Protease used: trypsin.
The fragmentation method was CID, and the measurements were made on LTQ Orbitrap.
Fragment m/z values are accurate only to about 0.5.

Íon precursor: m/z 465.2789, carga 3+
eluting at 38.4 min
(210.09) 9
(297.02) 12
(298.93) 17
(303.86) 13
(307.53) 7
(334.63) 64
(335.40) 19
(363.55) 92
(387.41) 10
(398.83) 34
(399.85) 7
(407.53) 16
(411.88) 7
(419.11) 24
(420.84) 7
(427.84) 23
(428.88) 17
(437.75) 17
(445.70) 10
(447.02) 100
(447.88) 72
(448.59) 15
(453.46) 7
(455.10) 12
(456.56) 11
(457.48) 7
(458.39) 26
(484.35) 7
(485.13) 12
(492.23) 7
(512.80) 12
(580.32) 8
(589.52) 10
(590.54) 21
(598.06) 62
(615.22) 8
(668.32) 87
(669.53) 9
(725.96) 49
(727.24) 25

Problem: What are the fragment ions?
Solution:
- b7 2+, 363.55
- y6, 668.32
- y6 2+, 334.63
- b6 or y11 2+, 598.06
- y7 2+, 398.83
- y4, 458.39
- b3-H2O, 297.02
- b5, 485.13
- y8 2+, 455.10

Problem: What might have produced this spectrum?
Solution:
1) AQDLGIQPLAVIR	99%